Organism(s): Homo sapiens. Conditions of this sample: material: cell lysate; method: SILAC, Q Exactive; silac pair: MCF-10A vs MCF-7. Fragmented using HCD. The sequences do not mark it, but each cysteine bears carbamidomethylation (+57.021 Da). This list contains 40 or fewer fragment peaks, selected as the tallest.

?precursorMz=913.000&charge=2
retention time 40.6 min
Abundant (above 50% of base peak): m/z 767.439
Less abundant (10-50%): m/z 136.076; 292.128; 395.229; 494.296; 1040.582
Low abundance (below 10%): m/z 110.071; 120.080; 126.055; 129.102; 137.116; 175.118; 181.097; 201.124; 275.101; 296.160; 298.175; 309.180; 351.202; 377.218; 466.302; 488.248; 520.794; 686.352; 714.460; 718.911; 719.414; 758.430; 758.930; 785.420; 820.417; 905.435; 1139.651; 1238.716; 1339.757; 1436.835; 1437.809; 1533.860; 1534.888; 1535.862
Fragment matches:
136.08: Y immonium
175.12: y1
201.12: TV internal
275.10: b2-NH3
292.13: b2
296.16: PPT internal
298.18: PTV internal
395.23: PPTV internal
494.30: PPTVV internal
520.79: y10(2+)
686.35: b6
714.46: y6
718.91: y14(2+)
719.41: y14(2+) M+1
758.43: y15-H2O(2+)
758.93: y15-NH3(2+)
767.44: y15(2+)
785.42: b7
1040.58: y10
1139.65: y11
1238.72: y12
1339.76: y13
1533.86: y15
Best match: YQPPTVVPGGDLAKVQR
ID confidence: confident, 99%
Other candidates: nothing close
Share of listed intensity explained: 81%; Cleavages seen: 8 of 16; Order taken from the database: Y1-Q2, P8-D11, L12-Q16